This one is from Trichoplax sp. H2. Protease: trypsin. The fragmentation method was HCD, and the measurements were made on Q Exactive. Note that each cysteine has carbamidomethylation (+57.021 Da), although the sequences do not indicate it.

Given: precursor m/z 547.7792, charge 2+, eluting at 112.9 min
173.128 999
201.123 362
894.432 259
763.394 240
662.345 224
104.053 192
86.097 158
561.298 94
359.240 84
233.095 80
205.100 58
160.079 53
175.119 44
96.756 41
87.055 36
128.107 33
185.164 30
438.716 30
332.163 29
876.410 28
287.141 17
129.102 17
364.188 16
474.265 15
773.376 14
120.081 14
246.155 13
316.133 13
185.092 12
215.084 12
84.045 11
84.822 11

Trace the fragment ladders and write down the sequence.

A precursor at m/z 547.7792 with charge 2+ means a neutral mass of 1093.544 Da.

We read the y series from the C-terminus, starting from water plus a proton (19.018):
y1 175.119: +156.101 = R
y2 246.155: +71.036 = A
y3 359.240: +113.085 = L/I
y4 474.265: +115.025 = D
y5 561.298: +87.033 = S
y6 662.345: +101.047 = T
y7 763.394: +101.049 = T
y8 894.432: +131.038 = M
Delta (MH+ - last y): 200.12 = a gap that fits L/I + S, or T + V (order open)

b series, read from the N-terminus, beginning at a proton (1.007):
b2 201.123: +200.116 = a gap that fits L/I + S, or T + V (order open)
b3 332.163: +131.040 = M

Result: [200.116 Da]MTTSDLAR, incomplete where a mass is shown. Each L may be isoleucine.

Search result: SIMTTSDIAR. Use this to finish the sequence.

200.116: SI, 200.116 by calculation
Total: 1093.544 Da calculated, 1093.544 Da from the precursor.

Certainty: 0.99
Interpreted peaks: 86.097 = imm(L/I) | 104.053 = imm(M) | 173.128 = a2 | 175.119 = y1 | 201.123 = b2 | 205.100 = internal MT-28 | 215.084 = internal MT-18 | 233.095 = internal MT | 246.155 = y2 | 332.163 = b3 | 359.240 = y3 | 438.716 = y8-18(2+) | 474.265 = y4 | 561.298 = y5 | 662.345 = y6 | 763.394 = y7 | 894.432 = y8